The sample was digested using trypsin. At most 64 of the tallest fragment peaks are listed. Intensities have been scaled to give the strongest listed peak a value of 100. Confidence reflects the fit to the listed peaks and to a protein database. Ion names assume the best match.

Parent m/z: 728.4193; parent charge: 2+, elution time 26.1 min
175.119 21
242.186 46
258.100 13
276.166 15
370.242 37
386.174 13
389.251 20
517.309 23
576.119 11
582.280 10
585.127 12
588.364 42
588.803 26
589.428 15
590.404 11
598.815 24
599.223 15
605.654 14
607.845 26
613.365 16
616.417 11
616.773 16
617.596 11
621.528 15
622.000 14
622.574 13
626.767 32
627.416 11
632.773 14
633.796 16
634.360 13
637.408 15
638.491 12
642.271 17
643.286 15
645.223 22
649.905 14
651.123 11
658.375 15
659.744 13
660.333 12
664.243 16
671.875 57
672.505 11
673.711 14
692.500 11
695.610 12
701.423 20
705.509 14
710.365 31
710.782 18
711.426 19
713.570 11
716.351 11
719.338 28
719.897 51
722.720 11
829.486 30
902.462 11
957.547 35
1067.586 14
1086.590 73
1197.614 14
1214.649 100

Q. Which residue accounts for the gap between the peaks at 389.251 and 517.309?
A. A residue mass of 128.059, that of glutamine (Q), matches the observed gap of 128.058.

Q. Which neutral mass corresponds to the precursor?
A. It comes to 1454.824 Da, via (m/z − 1.00728) × 2.

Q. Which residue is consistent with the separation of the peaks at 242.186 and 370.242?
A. Peak-to-peak difference 128.056; matches glutamine (Q), residue mass 128.059.

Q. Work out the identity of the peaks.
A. {"175.12": "y1 +R", "276.17": "y2 +T", "389.25": "y3 +L", "517.31": "y4 +Q", "701.42": "y6 +LA", "829.49": "y7 +Q", "957.55": "y8 +Q", "1086.59": "y9 +E", "1214.65": "y10 +Q", "671.88": "y11(2+) +K", "242.19": "b2 +LK", "370.24": "b3 +Q", "1067.59": "b9", "1197.61": "y10-NH3", "719.90": "p-NH3(2+)"}

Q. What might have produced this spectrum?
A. LKQEQQLAQLTR
Conf.: 99%

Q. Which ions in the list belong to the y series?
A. y1, y2, y3, y4, y6, y7, y8, y9, y10 and y11.

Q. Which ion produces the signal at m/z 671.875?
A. The signal at m/z 671.875 is annotated y11(2+): the last 11 residues (KQEQQLAQLTR), charge 2+.

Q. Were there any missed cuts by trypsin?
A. Cleavage was missed after K2, for a total of 1.

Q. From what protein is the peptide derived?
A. CID domain-containing protein (TGME49_272760, S8EYU4), residues 358 to 369.